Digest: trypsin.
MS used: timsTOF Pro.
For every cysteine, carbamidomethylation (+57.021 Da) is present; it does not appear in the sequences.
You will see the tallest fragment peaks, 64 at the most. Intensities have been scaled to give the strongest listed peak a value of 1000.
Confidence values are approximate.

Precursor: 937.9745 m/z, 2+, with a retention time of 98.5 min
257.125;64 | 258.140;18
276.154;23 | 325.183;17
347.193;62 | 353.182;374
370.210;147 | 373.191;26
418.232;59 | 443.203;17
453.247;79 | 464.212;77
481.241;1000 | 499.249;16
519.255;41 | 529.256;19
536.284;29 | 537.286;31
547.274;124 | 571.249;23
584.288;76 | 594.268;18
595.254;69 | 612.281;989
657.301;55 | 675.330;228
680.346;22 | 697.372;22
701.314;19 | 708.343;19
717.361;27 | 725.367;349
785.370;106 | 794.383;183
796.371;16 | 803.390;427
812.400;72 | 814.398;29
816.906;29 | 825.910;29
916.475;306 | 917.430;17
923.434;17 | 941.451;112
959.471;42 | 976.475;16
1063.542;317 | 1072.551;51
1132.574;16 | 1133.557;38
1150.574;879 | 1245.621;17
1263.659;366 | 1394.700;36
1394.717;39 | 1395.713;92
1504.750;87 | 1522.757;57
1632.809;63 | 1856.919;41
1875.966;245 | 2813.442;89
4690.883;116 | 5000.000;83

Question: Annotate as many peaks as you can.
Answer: int QQ (257.125), y2 (276.154), a3 (325.183), y3 (347.193), b3 (353.182), int IQQ (370.210), int QMI (373.191), y4 (418.232), a4 (453.247), b4-NH3 (464.212), b4 (481.241), int IQQE (499.249), y5 (547.274), a5 (584.288), b5-H2O (594.268), b5-NH3 (595.254), b5 (612.281), y6 (675.330), a6 (697.372), b6-NH3 (708.343), b6 (725.367), b7-H2O (794.383), y7 (803.390), b7 (812.400), y14-H2O^2 (816.906), y14^2 (825.910), y8 (916.475), b8-H2O (941.451), b8 (959.471), y9 (1063.542), b9 (1072.551), y10-H2O (1132.574), y10-NH3 (1133.557), y10 (1150.574), y11 (1263.659), y12 (1394.700), y13-H2O (1504.750), y13 (1522.757), y14-H2O (1632.809)

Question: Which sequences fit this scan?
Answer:
1. [Gln->pyro-Glu]-QIQQMISFIQQEAAEK | very high

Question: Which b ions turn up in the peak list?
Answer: b3, b4, b5, b6, b7, b8 and b9.

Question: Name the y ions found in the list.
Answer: y2, y3, y4, y5, y6, y7, y8, y9, y10, y11, y12, y13 and y14.

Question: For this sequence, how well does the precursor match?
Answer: The error is +5.4 ppm, given a calculated m/z of 937.9695.